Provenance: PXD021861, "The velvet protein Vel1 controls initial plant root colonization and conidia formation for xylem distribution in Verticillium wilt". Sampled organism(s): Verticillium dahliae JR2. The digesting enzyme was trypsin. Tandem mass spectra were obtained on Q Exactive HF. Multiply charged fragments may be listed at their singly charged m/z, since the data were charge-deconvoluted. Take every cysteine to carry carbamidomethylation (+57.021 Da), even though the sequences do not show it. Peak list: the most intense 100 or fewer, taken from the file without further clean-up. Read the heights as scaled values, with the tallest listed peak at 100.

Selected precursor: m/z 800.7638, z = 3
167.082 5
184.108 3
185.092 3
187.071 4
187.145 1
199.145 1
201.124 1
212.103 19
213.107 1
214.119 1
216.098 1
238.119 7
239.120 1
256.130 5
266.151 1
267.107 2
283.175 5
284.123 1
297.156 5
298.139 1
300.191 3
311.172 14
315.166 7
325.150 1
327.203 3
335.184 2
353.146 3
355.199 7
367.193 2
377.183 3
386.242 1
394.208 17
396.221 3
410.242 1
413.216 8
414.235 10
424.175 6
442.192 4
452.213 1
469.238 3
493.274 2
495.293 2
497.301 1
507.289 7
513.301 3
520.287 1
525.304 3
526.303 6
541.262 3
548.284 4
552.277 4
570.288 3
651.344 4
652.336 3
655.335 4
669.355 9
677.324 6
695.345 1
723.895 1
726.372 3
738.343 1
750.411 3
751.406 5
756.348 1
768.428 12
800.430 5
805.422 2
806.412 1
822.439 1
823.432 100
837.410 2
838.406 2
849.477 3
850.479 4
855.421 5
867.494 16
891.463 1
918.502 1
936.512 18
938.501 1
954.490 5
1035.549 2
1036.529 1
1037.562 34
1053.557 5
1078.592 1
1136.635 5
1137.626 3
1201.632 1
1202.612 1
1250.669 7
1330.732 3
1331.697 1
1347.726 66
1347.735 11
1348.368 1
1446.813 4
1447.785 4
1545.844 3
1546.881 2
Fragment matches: 413.216 [y3]; 526.303 [y4]; 655.335 [y5]; 726.372 [y6]; 823.432 [y7]; 936.512 [y8]; 1037.562 [y9]; 1136.635 [y10]; 1250.669 [y11]; 1347.726 [y12]; 1446.813 [y13]; 723.895 [y13(2+)]; 1545.844 [y14]; 187.071 [b2]; 284.123 [b3]; 442.192 [b5]; 541.262 [b6]; 756.348 [b8]; 855.421 [b9]; 954.490 [b10]; 1053.557 [b11]; 805.422 [y7-H2O]; 806.412 [y7-NH3]; 918.502 [y8-H2O]; 353.146 [b4-H2O]; 424.175 [b5-H2O]; 738.343 [b8-H2O]; 837.410 [b9-H2O]; 838.406 [b9-NH3]; 1035.549 [b11-H2O]; 1036.529 [b11-NH3]; 256.130 [a3]; 167.082 [internal PS-H2O]; 184.108 [internal PN-CO]; 185.092 [internal PS]; 199.145 [internal VV]; 201.124 [internal TV]; 212.103 [internal PN]; 214.119 [internal VN]; 216.098 [internal NT]; 267.107 [internal HE]; 297.156 [internal VNT-H2O]; 298.139 [internal PAE]; 300.191 [internal TVV]; 311.172 [internal VPN]; 315.166 [internal VNT]; 355.199 [internal PSAV]; 410.242 [internal VVPN]; 414.235 [internal VNTV]; 469.238 [internal PSAVN]; 525.304 [internal PNVTL]; 548.284 [internal PAELH]; 570.288 [internal PSAVNT]; 677.324 [internal PAELHE]; 213.107 [internal PN+i]
Match: DAPSAVNTVVVPNVTLPAELHEK
Posterior probability: 99%
Could also be: none
Modifications: none
Source protein: Uncharacterized protein (BJF96_g6807, A0A2J8BYR6)
Location: 96-118
Precursor neutral mass: 2399.270 Da